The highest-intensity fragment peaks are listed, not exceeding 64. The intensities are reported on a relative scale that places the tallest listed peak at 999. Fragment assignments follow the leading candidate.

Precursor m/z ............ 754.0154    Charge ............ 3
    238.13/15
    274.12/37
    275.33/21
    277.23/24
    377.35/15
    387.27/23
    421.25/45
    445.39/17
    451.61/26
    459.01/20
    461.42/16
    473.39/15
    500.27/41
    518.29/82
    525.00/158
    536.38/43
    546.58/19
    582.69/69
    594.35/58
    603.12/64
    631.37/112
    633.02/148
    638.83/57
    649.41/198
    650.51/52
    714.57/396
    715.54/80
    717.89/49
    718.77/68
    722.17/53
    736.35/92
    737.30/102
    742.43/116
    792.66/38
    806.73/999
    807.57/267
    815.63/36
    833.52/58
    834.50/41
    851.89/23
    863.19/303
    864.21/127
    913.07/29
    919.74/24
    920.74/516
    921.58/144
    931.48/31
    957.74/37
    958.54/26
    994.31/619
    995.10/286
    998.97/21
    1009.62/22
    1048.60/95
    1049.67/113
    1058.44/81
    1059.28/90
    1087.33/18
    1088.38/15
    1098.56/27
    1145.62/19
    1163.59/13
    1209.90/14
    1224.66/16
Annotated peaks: {"594.35": "y5", "525.00": "y9^2", "1163.59": "y10", "633.02": "y11^2", "714.57": "y12^2", "806.73": "y14^2", "863.19": "y15^2", "920.74": "y16^2", "994.31": "y17^2", "1058.44": "y18^2", "274.12": "b3", "421.25": "b4", "536.38": "b5", "649.41": "b6", "833.52": "b8", "1049.67": "y18-H2O^2", "518.29": "b5-H2O", "631.37": "b6-H2O", "1048.60": "y9 or b19-H2O^2", "650.51": "b6 iso1"}
Call: SGEFDIIAYTDPELDM[+15.9949]GDKK
Assignment confidence: 0.99
Mods: oxidation on M16 | Chemical formula: C98H150N22O37S | Share of listed intensity explained: 64% | Backbone bonds with an ion: 10 of 19 | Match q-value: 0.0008 | Species: Homo sapiens

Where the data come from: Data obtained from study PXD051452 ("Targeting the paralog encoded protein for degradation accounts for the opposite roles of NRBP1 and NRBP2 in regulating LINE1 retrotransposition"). The material is from Homo sapiens. Conditions of this sample: strain: MCF-7; material: cells; extract: immunoprecipitate, in-gel trypsin digest. The protein sample was treated with trypsin for digestion. Fragments were measured at unit resolution, so match them within 0.5 m/z.